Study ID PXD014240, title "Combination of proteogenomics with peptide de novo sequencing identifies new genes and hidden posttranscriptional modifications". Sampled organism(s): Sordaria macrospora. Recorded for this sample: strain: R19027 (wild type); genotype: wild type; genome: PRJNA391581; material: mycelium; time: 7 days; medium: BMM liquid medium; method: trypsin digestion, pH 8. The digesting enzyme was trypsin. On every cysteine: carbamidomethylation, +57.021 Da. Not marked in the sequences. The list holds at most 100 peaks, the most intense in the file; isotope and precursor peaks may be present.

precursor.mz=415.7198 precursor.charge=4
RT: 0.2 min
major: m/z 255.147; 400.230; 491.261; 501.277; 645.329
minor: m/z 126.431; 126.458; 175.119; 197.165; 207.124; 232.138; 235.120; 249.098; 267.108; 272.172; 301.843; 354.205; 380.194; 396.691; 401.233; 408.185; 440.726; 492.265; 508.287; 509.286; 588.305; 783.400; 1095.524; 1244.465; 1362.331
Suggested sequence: KLEHVSSPHGSTGAPR
Confidence: 0.99
Monoisotopic mass: 1658.8489 Da | Mass error: +0.7 ppm | Explained intensity: 79% | Cleavages seen: 7 of 15 | Protein's organism: Sordaria macrospora | Observed mass: 1658.850 Da
What each peak is:
  175.119 y1+
  207.124 internal-PH-CO
  235.120 internal-PH
  249.098 internal-EH-H2O
  255.147 y2-NH3+
  267.108 internal-EH
  272.172 y2+
  354.205 b3-NH3+
  380.194 internal-LEH
  400.230 y4+
  401.233 y4+ isotope
  491.261 b4-NH3+
  492.265 b4-NH3+ isotope
  501.277 y5+
  508.287 b4+
  509.286 b4+ isotope
  588.305 y6+
  645.329 y7+